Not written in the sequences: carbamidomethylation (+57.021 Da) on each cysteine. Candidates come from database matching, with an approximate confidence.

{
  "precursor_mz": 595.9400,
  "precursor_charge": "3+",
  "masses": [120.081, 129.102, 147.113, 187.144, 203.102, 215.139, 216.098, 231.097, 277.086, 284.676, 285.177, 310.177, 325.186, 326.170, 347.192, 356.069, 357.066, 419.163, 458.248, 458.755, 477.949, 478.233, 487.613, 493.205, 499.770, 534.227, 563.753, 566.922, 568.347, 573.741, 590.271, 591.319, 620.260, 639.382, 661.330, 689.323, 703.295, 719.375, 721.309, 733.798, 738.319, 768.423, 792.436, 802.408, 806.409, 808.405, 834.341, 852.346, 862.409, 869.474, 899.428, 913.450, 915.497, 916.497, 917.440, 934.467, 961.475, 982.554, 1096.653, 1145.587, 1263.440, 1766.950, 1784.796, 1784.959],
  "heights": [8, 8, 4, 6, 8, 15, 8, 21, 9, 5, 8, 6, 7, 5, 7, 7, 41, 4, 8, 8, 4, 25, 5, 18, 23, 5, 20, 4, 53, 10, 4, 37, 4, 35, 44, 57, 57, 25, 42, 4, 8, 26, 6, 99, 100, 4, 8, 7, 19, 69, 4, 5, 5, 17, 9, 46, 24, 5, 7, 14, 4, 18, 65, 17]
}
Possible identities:
#1 LTEM(+15.99)ETMQSQLMAEK - secure
Error: -0.7 ppm; Matched intensity: 33%; Bond coverage: 10 of 14; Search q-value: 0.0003; Protein: Myosin-9 (Myh9, Q8VDD5); Species: Mus musculus; Precursor neutral mass: 1784.798 Da; Order not shown by the fragments: L1-T2, E3-E5, A13-E14
Identified fragments: 129.102 is y1-18, 147.113 is y1, 187.144 is a2, 215.139 is b2, 326.170 is b3-18, 347.192 is y3, 478.233 is y4, 590.271 is p-17(3+), 591.319 is y5, 620.260 is b5, 703.295 is b6-18, 719.375 is y6, 721.309 is b6, 806.409 is y7, 834.341 is b7-18, 852.346 is b7, 917.440 is y8-17, 934.467 is y8

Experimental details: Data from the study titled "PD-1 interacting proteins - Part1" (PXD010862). Species: Mus musculus. Experimental condition: material: CD4+ effector T cells; extract: Strep-Tactin affinity purification of PD-1 complexes. The digest was prepared with trypsin. The mass spectrometer was Orbitrap Fusion Lumos. The software merged each recognised isotope cluster into one peak at charge 1.